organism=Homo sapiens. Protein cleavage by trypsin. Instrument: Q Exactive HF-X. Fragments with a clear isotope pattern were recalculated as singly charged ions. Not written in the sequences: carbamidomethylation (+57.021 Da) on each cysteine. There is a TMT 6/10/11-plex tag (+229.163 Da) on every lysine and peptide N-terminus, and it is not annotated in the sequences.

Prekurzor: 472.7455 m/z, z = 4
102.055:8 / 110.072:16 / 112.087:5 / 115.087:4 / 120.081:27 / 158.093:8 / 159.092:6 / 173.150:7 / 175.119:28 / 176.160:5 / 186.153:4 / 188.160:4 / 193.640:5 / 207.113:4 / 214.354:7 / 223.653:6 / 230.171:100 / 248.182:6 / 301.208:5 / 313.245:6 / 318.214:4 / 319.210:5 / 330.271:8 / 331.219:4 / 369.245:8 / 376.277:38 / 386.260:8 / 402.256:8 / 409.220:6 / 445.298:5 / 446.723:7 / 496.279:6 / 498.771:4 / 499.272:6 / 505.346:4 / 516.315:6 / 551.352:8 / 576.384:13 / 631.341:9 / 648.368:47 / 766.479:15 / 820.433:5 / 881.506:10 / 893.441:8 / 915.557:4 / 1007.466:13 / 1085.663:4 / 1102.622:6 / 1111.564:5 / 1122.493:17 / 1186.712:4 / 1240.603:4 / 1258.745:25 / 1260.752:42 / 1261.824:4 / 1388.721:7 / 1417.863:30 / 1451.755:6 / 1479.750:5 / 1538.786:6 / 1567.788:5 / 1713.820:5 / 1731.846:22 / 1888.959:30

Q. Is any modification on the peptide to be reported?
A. The answer is no.

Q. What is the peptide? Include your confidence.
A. RFDEDDDKSFR (confidence 0.99)

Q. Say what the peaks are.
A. 102.055 E immonium, 112.087 R-NH3 immonium, 120.081 F immonium, 158.093 y1-NH3, 175.119 y1, 193.640 b1++, 230.171 whole tag, 409.220 y3, 446.723 b5++, 498.771 y6++, 505.346 a2, 516.315 b2-NH3, 631.341 b3-NH3, 648.368 b3, 766.479 y4, 881.506 y5, 1007.466 b6, 1111.564 y7, 1122.493 b7, 1240.603 y8, 1451.755 a8, 1479.750 b8

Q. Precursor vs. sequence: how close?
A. The theoretical m/z is 472.7455, which gives an error of 0.0 ppm.

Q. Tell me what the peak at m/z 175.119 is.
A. Ion: y1. m/z: 175.119. Corresponds to the last residue (R), charge 1+.